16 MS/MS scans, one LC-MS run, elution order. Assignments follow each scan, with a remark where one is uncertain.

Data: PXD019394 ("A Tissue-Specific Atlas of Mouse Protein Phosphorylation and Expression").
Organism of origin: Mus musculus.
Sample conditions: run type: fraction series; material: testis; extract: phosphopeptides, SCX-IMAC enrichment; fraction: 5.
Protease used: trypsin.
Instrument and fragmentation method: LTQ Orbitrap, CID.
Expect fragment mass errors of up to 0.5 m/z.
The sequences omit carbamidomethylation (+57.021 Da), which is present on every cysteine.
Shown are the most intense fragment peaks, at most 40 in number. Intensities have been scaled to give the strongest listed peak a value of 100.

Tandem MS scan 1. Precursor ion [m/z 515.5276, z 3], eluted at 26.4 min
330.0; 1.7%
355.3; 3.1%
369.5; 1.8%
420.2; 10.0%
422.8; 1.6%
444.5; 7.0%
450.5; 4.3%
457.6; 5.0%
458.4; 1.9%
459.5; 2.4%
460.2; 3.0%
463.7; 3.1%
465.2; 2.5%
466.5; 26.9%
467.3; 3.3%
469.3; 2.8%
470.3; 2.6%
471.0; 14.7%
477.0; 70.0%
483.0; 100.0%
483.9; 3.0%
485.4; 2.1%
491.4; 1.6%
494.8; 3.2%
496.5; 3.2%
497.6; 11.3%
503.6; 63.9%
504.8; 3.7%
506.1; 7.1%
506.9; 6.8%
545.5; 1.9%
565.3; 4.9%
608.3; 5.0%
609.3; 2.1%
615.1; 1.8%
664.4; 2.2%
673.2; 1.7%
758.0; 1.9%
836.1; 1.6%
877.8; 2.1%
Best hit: S(ph)RSES(ph)ETSTMAAK, 30%; alternatively S(ph)RS(ph)ESETSTMAAK, 30%; alternatively SRS(ph)ES(ph)ETSTMAAK, 25%; alternatively SRSES(ph)ET(ph)STMAAK, 5%
The peaks do not settle the modification site.
Protein: Protein ARK2N (Ark2n, Q8BH50)
Identified fragments (first sequence):
  355.3 y7^2
  463.7 b8-98^2
  469.3 b7^2
  483.0 parent-98^3
  503.6 y9^2
  608.3 y6
  664.4 b11^2

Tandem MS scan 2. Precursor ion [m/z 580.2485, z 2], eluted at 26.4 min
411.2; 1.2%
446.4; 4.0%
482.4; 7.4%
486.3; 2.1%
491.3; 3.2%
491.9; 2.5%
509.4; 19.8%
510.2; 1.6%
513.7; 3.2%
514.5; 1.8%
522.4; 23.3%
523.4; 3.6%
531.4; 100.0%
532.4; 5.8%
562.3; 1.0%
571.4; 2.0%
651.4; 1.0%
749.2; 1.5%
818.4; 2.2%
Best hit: TS(ph)PNRLS(ph)PK, 65%; alternatively T(ph)SPNRLS(ph)PK, 20%
The peaks do not settle the modification site.
Protein: Zinc phosphodiesterase ELAC protein 2 (Elac2, Q80Y81)
Identified fragments (first sequence):
  411.2 y3
  446.4 y7^2
  531.4 parent-98^2
  571.4 parent-18^2
  651.4 b6-98
  818.4 b7-98

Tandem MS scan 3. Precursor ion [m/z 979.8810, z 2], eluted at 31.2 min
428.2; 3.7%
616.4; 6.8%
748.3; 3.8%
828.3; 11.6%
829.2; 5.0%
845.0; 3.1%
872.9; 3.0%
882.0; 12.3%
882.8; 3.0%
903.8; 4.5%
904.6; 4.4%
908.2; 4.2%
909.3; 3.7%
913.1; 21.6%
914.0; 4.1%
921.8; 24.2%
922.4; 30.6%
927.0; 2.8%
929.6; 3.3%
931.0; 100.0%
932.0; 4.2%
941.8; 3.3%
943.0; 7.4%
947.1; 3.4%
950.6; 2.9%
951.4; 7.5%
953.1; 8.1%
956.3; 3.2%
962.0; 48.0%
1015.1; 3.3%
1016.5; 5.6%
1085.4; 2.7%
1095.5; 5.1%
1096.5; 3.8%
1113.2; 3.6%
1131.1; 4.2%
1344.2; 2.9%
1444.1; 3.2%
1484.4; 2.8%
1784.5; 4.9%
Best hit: HGS(ph)LS(ph)ADDSTPDTSPGVR, 45%; alternatively HGS(ph)LSADDS(ph)TPDTSPGVR, 20%; alternatively HGSLS(ph)ADDS(ph)TPDTSPGVR, 15%; alternatively HGS(ph)LSADDST(ph)PDTSPGVR, 10%
The peaks do not settle the modification site.
Protein: C2 calcium-dependent domain-containing protein 4C (C2cd4c, Q5HZI2)
Identified fragments (first sequence):
  428.2 y4
  616.4 y6
  828.3 y8
  829.2 y8 M+1
  845.0 b8-98
  931.0 parent-98^2
  943.0 b8
  1016.5 y10
  1113.2 b10-18
  1131.1 b10
  1484.4 y14
  1784.5 b17

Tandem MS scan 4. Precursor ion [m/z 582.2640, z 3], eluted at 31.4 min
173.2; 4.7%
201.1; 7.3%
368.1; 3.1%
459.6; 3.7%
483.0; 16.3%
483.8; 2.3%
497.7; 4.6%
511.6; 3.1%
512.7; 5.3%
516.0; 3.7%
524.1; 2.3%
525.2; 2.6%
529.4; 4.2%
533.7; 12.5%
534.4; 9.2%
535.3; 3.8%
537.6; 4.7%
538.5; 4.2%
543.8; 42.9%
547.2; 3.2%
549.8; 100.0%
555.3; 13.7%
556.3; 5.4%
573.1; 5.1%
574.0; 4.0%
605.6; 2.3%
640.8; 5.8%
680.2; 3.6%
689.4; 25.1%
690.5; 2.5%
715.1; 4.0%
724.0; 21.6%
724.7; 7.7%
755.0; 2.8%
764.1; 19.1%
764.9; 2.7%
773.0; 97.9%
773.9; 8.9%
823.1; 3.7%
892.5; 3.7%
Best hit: TVS(ph)PAKEETS(ph)PPLTK, 90%; alternatively TVS(ph)PAKEET(ph)SPPLTK, 5%
The peaks do not settle the modification site.
Elemental formula: C69H119N17O31P2
Error: -1.8 ppm
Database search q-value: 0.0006
Protein: Treslin (Ticrr, Q8BQ33)
Identified fragments (first sequence):
  173.2 a2
  201.1 b2
  368.1 b3
  483.0 y13-98^3
  549.8 parent-98^3
  555.3 y5
  689.4 y12^2
  724.0 y13-98^2
  764.1 y13-18^2
  773.0 y13^2

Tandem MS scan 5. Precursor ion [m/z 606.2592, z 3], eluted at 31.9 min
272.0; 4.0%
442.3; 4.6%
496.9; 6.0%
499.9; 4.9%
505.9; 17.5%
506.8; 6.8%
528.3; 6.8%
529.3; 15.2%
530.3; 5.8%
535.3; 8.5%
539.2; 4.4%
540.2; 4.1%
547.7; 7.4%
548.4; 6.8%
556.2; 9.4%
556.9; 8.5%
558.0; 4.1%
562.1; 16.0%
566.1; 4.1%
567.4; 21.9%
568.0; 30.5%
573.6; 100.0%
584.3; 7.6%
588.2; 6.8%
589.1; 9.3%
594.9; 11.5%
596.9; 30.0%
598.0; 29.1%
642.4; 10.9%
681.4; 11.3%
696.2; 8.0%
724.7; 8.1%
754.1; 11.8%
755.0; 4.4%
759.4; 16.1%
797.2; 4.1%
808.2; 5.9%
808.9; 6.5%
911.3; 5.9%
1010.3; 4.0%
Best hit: SNS(ph)SS(ph)PVDKLNQQPR, 55%; alternatively SNSS(ph)S(ph)PVDKLNQQPR, 30%
The peaks do not settle the modification site.
Protein: Vasculin (Gpbp1, Q6NXH3)
Identified fragments (first sequence):
  272.0 y2
  442.3 y7^2
  499.9 y8^2
  528.3 y4
  539.2 b10-98^2
  573.6 parent-98^3
  588.2 b10^2
  589.1 y10-18^2
  642.4 y5
  681.4 y11^2
  724.7 b13-98^2 or y12^2
  759.4 y13-98^2
  808.2 y13^2

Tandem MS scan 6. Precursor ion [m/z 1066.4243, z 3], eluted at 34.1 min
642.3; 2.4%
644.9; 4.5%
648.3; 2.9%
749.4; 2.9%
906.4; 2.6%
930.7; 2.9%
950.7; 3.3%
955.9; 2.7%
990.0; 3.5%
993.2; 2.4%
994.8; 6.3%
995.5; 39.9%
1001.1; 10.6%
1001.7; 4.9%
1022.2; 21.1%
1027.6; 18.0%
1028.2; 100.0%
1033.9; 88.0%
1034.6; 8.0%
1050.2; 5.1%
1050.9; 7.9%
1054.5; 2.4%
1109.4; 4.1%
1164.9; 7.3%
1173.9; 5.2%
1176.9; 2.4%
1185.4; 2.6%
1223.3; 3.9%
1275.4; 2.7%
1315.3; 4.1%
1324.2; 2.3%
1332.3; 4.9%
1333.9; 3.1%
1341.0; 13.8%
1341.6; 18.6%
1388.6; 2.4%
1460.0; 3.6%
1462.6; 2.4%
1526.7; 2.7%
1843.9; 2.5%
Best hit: (pyro)-QS(ph)NASSDVEVEEKETNVS(ph)KEDTDQEEK, 35%; alternatively (pyro)-QSNAS(ph)SDVEVEEKETNVS(ph)KEDTDQEEK, 20%; alternatively (pyro)-QSNASS(ph)DVEVEEKETNVS(ph)KEDTDQEEK, 15%
The peaks do not settle the modification site.
Identified fragments (first sequence):
  644.9 y10^2
  648.3 y5
  930.7 y15^2
  990.0 b18-98^2
  993.2 y8
  994.8 y16^2
  1033.9 parent-98^3
  1223.3 y20^2

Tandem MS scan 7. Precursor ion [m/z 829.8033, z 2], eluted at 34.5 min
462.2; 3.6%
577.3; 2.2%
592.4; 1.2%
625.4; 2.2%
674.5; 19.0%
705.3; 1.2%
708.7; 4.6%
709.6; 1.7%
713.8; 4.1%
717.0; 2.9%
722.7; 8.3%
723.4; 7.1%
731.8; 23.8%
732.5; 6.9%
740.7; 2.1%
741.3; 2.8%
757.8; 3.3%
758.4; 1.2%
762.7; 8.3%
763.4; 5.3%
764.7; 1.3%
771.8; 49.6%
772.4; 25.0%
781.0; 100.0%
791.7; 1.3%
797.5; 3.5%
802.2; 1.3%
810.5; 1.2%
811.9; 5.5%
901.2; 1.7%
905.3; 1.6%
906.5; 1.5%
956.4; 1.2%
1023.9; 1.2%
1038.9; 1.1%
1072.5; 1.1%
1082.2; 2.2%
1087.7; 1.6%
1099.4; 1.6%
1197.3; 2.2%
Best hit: GSS(ph)FQS(ph)GRDDTWR, 98%
Elemental formula: C62H93N21O29P2
Error: -0.2 ppm
Protein: Exocyst complex component 2 (Exoc2, Q9D4H1)
Identified fragments:
  462.2 y3
  577.3 y4
  625.4 y10-98^2
  674.5 y10^2
  708.7 y11-98^2
  757.8 y11^2
  781.0 parent-98^2
  1082.2 b9
  1099.4 b10-98
  1197.3 b10

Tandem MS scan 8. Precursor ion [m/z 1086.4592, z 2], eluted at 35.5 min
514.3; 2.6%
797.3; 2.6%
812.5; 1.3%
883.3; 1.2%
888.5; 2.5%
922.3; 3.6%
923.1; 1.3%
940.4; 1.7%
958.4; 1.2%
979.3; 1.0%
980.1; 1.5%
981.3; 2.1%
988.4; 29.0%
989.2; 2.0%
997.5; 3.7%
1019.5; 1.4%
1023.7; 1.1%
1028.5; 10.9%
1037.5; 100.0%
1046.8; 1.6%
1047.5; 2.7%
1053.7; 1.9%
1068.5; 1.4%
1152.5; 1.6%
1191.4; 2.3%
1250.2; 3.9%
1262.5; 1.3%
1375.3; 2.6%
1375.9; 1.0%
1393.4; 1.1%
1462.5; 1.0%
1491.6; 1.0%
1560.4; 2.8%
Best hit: SAAS(ph)REDLAGPDIGAS(ph)PQGGR, 85%; alternatively S(ph)AASREDLAGPDIGAS(ph)PQGGR, 10%
The peaks do not settle the modification site.
Elemental formula: C81H136N28O38P2
Error: -0.3 ppm
Protein: Ras-specific guanine nucleotide-releasing factor RalGPS2 (Ralgps2, Q9ERD6)
Identified fragments (first sequence):
  514.3 y5
  797.3 b7
  812.5 b8-98
  883.3 b9-98
  888.5 y17^2
  922.3 y9
  923.1 y9 M+1
  940.4 b10-98
  981.3 b9
  1152.5 b12-98
  1191.4 y12
  1250.2 b12
  1491.6 b15
  1560.4 b16-98

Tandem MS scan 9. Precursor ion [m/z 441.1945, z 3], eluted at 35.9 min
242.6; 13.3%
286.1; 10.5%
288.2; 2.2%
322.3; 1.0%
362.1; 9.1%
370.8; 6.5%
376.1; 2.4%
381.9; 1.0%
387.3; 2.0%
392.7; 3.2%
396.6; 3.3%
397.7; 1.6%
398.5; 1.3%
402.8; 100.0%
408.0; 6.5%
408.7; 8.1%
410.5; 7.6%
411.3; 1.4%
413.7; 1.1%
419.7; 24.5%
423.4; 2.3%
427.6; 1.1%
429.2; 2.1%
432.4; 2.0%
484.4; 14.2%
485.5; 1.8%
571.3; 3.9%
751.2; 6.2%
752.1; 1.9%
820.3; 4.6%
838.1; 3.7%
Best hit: S(ph)RS(ph)PYSPVLR, 95%
Elemental formula: C51H86N16O21P2
Error: -0.9 ppm
Protein: Cyclin-dependent kinase 13 (Cdk13, Q69ZA1)
Identified fragments:
  242.6 y4^2
  286.1 y5^2
  288.2 y2
  370.8 b6-98^2
  376.1 b5^2
  387.3 y3
  408.7 parent-98^3
  419.7 b6^2
  484.4 y4
  485.5 y4 M+1
  571.3 y5
  751.2 b5
  752.1 b5 M+1
  820.3 b6-18
  838.1 b6

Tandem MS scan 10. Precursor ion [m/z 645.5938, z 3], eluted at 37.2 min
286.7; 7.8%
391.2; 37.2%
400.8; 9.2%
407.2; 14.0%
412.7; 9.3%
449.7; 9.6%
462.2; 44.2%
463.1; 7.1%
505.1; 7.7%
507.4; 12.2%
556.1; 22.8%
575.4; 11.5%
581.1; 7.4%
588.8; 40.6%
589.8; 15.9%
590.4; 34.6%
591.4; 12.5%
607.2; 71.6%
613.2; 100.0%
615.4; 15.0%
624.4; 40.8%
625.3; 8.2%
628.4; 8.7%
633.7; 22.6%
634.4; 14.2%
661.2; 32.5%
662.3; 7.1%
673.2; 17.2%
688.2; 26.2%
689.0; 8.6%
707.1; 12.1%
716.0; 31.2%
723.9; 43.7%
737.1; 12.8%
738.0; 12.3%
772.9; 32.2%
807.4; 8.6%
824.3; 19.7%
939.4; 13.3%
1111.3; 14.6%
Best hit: S(ph)HSLPNS(ph)LDYAQASER, 70%; alternatively SHS(ph)LPNS(ph)LDYAQASER, 25%; alternatively S(ph)HS(ph)LPNSLDYAQASER, 5%
The peaks do not settle the modification site.
Protein: Regulator of microtubule dynamics protein 3 (Rmdn3, Q3UJU9)
Identified fragments (first sequence):
  391.2 y3
  407.2 b4-98
  412.7 y7^2
  449.7 b8-98^2
  462.2 y4
  463.1 y4 M+1
  505.1 b4
  507.4 b9-98^2
  556.1 b9^2
  588.8 b10-98^2
  590.4 y5
  591.4 y5 M+1
  613.2 parent-98^3
  624.4 b11-98^2
  661.2 y6
  662.3 y6 M+1
  673.2 b11^2
  688.2 b12-98^2 or a6
  716.0 y12^2
  723.9 b13-98^2
  737.1 b12^2
  824.3 y7
  939.4 y8
  1111.3 b9

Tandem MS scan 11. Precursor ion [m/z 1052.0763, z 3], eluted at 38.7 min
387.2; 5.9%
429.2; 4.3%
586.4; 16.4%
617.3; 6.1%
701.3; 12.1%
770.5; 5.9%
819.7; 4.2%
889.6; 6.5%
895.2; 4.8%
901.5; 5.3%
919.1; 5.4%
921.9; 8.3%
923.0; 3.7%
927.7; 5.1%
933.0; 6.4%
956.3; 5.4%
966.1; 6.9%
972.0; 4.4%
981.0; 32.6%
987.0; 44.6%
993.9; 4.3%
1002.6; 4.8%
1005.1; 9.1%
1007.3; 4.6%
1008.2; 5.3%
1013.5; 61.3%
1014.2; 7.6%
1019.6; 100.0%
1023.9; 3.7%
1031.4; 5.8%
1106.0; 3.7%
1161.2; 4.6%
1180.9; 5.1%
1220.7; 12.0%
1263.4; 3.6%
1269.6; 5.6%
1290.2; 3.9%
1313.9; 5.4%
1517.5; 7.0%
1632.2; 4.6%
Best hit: (ac)-TDDQDCAAELEKVDS(ph)S(ph)SEDGVDAKPDR, 35%; alternatively (ac)-TDDQDCAAELEKVDS(ph)SS(ph)EDGVDAKPDR, 30%; alternatively (ac)-TDDQDCAAELEKVDSS(ph)S(ph)EDGVDAKPDR, 25%
The peaks do not settle the modification site.
Protein: Caspase-7 (Casp7, P97864)
Identified fragments (first sequence):
  387.2 y3
  429.2 y8^2
  586.4 y5
  617.3 b5
  701.3 y6
  770.5 y14-98^2
  921.9 y24-18^3
  933.0 y16^2
  1005.1 y18-98^2
  1019.6 parent-98^3
  1031.4 b9-17
  1161.2 b10
  1220.7 y22-98^2
  1269.6 y22^2
  1517.5 b13

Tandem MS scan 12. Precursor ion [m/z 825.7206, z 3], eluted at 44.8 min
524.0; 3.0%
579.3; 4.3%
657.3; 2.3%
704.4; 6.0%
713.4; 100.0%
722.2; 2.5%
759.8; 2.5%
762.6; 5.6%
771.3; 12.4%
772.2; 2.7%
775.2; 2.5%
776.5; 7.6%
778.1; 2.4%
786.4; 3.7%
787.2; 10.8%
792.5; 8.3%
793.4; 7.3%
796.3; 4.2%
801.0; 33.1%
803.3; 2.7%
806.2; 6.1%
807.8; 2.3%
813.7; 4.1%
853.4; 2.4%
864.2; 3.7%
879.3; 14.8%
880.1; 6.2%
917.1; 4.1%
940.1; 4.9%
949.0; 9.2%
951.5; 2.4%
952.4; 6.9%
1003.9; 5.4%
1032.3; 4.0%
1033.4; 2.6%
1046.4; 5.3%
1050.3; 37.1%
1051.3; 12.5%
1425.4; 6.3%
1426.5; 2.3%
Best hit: SAVKT(ph)PEASVPTT(ph)PELQPFTSK, 50%; alternatively S(ph)AVKTPEASVPTT(ph)PELQPFTSK, 25%; alternatively SAVKT(ph)PEASVPT(ph)TPELQPFTSK, 10%
The peaks do not settle the modification site.
Protein: Mediator of DNA damage checkpoint protein 1 (Mdc1, Q5PSV9)
Identified fragments (first sequence):
  579.3 y5
  713.4 y12^2
  775.2 b7-18
  803.3 y7-17
  853.4 b9-98
  864.2 b8
  949.0 b17^2
  951.5 b9
  952.4 b10-98
  1032.3 b10-18
  1046.4 y9
  1050.3 b10
  1051.3 b10 M+1

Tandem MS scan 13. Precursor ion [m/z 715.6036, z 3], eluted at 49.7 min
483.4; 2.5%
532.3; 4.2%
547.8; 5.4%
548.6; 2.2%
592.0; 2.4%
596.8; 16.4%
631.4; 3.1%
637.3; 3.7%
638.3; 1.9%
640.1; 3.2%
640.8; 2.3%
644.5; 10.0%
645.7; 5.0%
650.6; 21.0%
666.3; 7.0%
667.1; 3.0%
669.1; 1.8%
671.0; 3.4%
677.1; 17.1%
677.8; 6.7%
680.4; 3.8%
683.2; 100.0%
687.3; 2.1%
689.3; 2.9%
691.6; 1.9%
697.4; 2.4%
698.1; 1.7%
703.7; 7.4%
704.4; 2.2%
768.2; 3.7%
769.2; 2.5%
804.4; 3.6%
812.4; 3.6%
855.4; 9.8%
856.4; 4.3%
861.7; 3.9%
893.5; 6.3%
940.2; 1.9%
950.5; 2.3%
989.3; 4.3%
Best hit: APS(ph)SHFSAS(ph)EESMDFLDK, 50%; alternatively APSS(ph)HFSAS(ph)EESMDFLDK, 25%; alternatively APS(ph)SHFS(ph)ASEESMDFLDK, 10%; alternatively APSSHFS(ph)AS(ph)EESMDFLDK, 5%
The peaks do not settle the modification site.
Protein: Protein kinase C binding protein 1 (Zmynd8, Q80Y82)
Identified fragments (first sequence):
  596.8 b11-98^2
  637.3 y5
  638.3 y5 M+1
  640.1 b12-98^2
  683.2 parent-98^3
  768.2 y6
  855.4 y7
  893.5 b16-98^2

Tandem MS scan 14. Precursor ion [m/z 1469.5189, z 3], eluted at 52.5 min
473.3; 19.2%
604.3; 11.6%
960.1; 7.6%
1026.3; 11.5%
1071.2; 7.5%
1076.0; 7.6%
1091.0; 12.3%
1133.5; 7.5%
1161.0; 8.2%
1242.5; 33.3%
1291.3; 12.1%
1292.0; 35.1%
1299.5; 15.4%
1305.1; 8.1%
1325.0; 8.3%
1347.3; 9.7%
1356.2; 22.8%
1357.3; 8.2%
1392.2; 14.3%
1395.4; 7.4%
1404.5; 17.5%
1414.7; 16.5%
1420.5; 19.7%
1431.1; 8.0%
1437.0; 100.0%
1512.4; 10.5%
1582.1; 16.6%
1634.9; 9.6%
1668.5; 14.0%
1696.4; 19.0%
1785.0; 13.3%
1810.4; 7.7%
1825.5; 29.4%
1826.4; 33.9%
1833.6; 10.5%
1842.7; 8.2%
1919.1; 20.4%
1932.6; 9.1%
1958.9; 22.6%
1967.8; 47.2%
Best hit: FSEMMDHM(ox)GGDEDVDLPEVDGADDDS(ph)QDS(ph)DDEKMPDLE, 50%; alternatively FSEMM(ox)DHMGGDEDVDLPEVDGADDDS(ph)QDS(ph)DDEKMPDLE, 20%; alternatively FSEM(ox)MDHMGGDEDVDLPEVDGADDDS(ph)QDS(ph)DDEKMPDLE, 20%
The peaks do not settle the modification site.
Protein: Prostaglandin E synthase 3 (Ptges3, Q9R0Q7)
Identified fragments (first sequence):
  473.3 y4
  604.3 y5
  1026.3 b18^2
  1071.2 y18^2
  1076.0 b19^2
  1133.5 b20^2
  1242.5 y22-98^2 or y21^2
  1291.3 y22^2
  1305.1 y34^3
  1404.5 b26-98^2
  1420.5 y37^3 or b37^3
  1437.0 parent-98^3
  1512.4 y26^2
  1634.9 y28^2
  1668.5 y13
  1785.0 y32-98^2
  1825.5 b16
  1826.4 b16 M+1
  1833.6 y32^2
  1919.1 b34-98^2
  1958.9 b34-18^2
  1967.8 b34^2

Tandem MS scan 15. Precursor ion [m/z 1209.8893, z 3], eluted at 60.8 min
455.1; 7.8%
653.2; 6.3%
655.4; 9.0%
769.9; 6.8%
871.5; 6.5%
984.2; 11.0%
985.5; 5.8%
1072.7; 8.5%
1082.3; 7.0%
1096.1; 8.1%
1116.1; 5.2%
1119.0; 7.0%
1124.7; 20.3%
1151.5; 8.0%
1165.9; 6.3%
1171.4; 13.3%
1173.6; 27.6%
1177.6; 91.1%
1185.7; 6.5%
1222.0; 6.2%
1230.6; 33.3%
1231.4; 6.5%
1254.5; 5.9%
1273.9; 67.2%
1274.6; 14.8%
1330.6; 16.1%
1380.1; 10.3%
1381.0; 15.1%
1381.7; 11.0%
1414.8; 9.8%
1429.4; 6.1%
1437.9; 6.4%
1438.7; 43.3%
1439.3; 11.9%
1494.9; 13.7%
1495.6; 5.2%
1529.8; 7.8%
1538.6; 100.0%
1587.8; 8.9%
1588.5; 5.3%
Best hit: SAS(ph)QVSLDTLSLDSMVLEEQAESDGSDSHVLLGK, 60%; alternatively S(ph)ASQVSLDTLSLDSMVLEEQAESDGSDSHVLLGK, 25%
The peaks do not settle the modification site.
Protein: Bridge-like lipid transfer protein family member 3B (Bltp3b, A2RSJ4)
Identified fragments (first sequence):
  455.1 b5-98
  655.4 b7-98
  871.5 b9-98
  1072.7 y20^2
  1082.3 b10
  1116.1 y21^2
  1124.7 y32-98^3
  1173.6 y22^2
  1177.6 parent-98^3
  1230.6 y23^2
  1273.9 y24^2
  1330.6 y25^2
  1381.0 y26^2 or b26^2
  1414.8 y14
  1494.9 y28^2
  1538.6 y29^2
  1587.8 y30^2

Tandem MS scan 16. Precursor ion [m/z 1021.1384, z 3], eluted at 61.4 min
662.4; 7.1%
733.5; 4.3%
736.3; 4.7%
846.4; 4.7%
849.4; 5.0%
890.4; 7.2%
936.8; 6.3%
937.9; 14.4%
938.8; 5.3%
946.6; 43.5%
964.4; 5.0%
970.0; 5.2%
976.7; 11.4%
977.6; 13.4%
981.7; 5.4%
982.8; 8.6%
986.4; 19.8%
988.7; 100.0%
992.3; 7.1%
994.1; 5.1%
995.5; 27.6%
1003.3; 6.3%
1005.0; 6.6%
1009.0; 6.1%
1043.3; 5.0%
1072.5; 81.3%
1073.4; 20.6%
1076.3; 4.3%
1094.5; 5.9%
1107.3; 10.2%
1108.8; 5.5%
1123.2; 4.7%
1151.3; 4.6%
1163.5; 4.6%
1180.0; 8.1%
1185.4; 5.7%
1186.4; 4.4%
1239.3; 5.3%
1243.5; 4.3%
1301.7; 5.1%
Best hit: TRS(ph)PDVISSASTALS(ph)QDIPEIASEALSR, 25%; alternatively TRS(ph)PDVISSAS(ph)TALSQDIPEIASEALSR, 15%; alternatively TRS(ph)PDVISS(ph)ASTALSQDIPEIASEALSR, 15%; alternatively TRS(ph)PDVIS(ph)SASTALSQDIPEIASEALSR, 10%
The peaks do not settle the modification site.
Identified fragments (first sequence):
  662.4 y6
  733.5 y7
  736.3 b6
  846.4 y8
  849.4 b7
  946.6 b18-98^2
  986.4 b18-18^2
  988.7 parent-98^3
  1072.5 y10
  1073.4 y10 M+1
  1094.5 b10
  1107.3 y21^2